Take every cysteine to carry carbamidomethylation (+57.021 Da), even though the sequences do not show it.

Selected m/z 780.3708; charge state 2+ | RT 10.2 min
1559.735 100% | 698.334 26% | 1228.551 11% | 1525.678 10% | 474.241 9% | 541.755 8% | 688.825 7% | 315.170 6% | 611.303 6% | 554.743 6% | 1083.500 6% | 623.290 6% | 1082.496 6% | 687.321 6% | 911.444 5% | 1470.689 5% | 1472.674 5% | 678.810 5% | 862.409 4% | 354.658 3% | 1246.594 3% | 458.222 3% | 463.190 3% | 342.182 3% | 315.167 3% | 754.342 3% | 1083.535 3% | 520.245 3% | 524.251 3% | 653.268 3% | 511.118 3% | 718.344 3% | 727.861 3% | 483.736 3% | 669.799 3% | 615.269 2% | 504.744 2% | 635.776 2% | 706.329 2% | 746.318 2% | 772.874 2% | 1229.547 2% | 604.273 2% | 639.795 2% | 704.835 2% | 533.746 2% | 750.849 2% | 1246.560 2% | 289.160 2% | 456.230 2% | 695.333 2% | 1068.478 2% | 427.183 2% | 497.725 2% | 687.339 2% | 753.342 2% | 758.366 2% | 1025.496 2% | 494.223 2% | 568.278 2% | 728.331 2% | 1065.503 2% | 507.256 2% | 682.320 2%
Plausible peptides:
- SVQYGNNVSHANNR | almost certain, 99%
Mods: none
Formula: C63H98N24O23
Monoisotopic mass: 1558.7237 Da
Bonds covered: 10 of 13
Protein: Large ribosomal subunit protein bL28 (rpmB, Q57AP2)
Location: 11-24
Protein's organism: Brucella abortus
Identified fragments: y2 at 289.160; b3 at 315.167; y8(2+) at 456.230; int. QYGN at 463.190; y4 at 474.241; y10(2+) at 541.755; y5 at 611.303; y11(2+) at 623.290; y12-NH3(2+) at 678.810; y12(2+) at 687.321; y6 at 698.334; y13-H2O(2+) at 727.861; y13-NH3(2+) at 728.331; b7-NH3 at 746.318; b8 at 862.409; y8 at 911.444; y9 at 1025.496; y10-NH3 at 1065.503; b10-H2O at 1068.478; y10 at 1082.496; y10 13C at 1083.500; y11-NH3 at 1228.551; y11-NH3 13C at 1229.547; y13 at 1472.674; precursor at 1559.735

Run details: Species of origin: Brucella abortus. The sample: material: cell lysate; extract: Strep-tag affinity pull-down of MpcA (MagStrep XT beads). Digestion was done with trypsin. Spectrometer: timsTOF Pro.